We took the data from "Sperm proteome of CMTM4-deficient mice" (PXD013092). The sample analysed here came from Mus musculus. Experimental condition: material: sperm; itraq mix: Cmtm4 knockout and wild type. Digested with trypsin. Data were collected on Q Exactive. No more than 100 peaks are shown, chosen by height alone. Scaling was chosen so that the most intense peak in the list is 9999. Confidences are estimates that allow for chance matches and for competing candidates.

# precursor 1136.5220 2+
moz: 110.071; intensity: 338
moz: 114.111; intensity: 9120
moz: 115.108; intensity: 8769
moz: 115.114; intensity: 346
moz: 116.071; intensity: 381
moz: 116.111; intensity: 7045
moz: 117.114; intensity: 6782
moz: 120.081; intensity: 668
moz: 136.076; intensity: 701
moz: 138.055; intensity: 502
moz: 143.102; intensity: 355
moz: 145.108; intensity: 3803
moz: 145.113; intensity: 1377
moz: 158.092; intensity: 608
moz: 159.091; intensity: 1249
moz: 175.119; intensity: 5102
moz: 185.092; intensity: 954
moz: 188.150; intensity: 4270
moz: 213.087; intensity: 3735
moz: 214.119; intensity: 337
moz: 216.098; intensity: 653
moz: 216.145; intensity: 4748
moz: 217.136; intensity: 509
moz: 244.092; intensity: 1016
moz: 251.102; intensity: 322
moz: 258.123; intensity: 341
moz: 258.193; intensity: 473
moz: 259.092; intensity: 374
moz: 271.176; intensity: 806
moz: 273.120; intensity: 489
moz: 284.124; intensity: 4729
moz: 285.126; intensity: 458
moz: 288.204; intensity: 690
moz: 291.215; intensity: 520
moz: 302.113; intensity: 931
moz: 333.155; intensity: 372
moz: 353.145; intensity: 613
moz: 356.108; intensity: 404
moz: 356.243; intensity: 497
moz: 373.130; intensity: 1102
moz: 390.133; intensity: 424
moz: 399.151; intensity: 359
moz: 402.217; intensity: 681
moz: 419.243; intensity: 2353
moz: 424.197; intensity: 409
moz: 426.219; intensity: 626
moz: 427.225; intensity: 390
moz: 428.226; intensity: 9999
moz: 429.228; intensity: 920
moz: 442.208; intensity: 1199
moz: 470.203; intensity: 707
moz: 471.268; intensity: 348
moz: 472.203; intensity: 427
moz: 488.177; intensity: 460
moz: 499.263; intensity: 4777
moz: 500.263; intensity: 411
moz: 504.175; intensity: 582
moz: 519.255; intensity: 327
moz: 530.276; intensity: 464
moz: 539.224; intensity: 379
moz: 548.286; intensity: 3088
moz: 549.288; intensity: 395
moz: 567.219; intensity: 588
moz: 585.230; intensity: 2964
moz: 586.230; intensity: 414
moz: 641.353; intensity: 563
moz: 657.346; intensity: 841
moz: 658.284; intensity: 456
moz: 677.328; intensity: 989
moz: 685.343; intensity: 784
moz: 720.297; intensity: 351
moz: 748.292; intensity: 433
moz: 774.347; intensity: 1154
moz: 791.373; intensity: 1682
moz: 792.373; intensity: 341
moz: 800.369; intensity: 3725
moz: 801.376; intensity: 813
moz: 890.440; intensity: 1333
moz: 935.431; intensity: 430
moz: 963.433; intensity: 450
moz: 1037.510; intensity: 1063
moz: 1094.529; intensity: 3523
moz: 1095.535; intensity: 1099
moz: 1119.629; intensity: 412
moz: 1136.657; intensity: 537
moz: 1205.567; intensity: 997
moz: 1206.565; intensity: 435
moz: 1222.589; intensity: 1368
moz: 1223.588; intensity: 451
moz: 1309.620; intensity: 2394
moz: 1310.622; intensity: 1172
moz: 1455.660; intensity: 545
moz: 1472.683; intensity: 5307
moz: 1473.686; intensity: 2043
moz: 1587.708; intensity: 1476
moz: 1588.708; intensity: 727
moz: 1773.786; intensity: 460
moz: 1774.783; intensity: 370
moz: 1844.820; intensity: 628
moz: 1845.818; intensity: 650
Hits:
1) [iTRAQ4plex]-APDAWDYSQGFVNEEMIR, 0.99
Mods: an iTRAQ 4-plex tag on the N-terminus
Chemical formula: C98[13C]3H146N25[15N]O32S
Intensity explained: 91%
Backbone bonds with an ion: 16 of 17
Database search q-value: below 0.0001
Protein match: NADH-cytochrome b5 reductase 3 (Cyb5r3, Q9DCN2)
Location: 242-259
Interpreted peaks: y1 = 175.119 | y2 = 288.204 | y3 = 419.243 | y4 = 548.286 | y5 = 677.328 | y6 = 791.373 | y7 = 890.440 | y8 = 1037.510 | y9 = 1094.529 | y10 = 1222.589 | y11 = 1309.620 | y12 = 1472.683 | y13 = 1587.708 | y14 = 1773.786 | y15 = 1844.820 | b1 = 216.145 | b3 = 428.226 | b4 = 499.263 | b5 = 685.343 | b6 = 800.369 | b7 = 963.433 | y1-NH3 = 158.092 | y2-NH3 = 271.176 | y3-NH3 = 402.217 | y4-H2O = 530.276 | y6-NH3 = 774.347 | y10-NH3 = 1205.567 | y12-NH3 = 1455.660 | a1 = 188.150 | a4 = 471.268 | a5 = 657.346 | a7 = 935.431 | int PD-CO = 185.092 | int PD = 213.087 | int VN = 214.119 | int SQ = 216.098 | int NE = 244.092 | int YS = 251.102 | int AW = 258.123 | int EE = 259.092 | int SQG = 273.120 | int PDA = 284.124 | int WD = 302.113 | int QGF = 333.155 | int EEM = 390.133 | int PDAW = 470.203 | int VNEE = 472.203 | int DAWD = 488.177 | int NEEM = 504.175 | int PDAWD = 585.230 | int PDAWDY = 748.292 | imm. F = 120.081 | imm. Y = 136.076 | imm. W = 159.091 | intact tag = 145.108 | reporter ion = 114.111 | reporter ion = 115.108 | reporter ion = 115.114 | reporter ion = 116.111 | reporter ion = 117.114 | int PDA M+1 = 285.126 | b3 M+1 = 429.228 | b4 M+1 = 500.263 | y4 M+1 = 549.288 | int PDAWD M+1 = 586.230 | y6 M+1 = 792.373 | b6 M+1 = 801.376 | y9 M+1 = 1095.535 | y10-NH3 M+1 = 1206.565 | y10 M+1 = 1223.588 | y11 M+1 = 1310.622 | y12 M+1 = 1473.686 | y13 M+1 = 1588.708 | y14 M+1 = 1774.783 | y15 M+1 = 1845.818